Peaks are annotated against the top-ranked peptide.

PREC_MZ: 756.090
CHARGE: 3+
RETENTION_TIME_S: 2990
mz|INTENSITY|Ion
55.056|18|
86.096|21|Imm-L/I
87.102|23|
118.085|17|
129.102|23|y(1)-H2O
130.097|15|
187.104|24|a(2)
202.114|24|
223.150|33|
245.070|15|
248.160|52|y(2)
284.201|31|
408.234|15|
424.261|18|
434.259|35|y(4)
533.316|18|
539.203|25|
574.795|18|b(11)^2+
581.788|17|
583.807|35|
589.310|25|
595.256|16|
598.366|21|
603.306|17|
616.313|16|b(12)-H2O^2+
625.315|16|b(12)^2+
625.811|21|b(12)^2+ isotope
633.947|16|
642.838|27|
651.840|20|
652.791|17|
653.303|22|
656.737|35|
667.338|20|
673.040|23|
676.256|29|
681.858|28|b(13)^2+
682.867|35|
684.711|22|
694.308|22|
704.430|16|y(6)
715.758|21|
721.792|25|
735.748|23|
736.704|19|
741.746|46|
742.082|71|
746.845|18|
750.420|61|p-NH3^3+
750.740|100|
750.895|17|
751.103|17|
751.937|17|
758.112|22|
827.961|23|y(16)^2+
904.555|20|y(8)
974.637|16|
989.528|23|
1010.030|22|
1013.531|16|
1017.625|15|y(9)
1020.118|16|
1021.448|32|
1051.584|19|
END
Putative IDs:
#1 VDQLRPGTSGHTLTVK[+43.0058]VVSTK (toss-up)
Observed mass: 2265.248 Da

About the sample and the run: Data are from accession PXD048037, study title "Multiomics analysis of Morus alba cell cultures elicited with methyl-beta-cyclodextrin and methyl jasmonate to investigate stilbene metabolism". Sample: Morus alba. Recorded for this sample: material: suspension culture cells; extract: total protein, phenol extraction, tryptic digest. Proteins were proteolysed with trypsin. Instrument = 6550 iFunnel Q-TOF LC/MS; fragmentation = CID.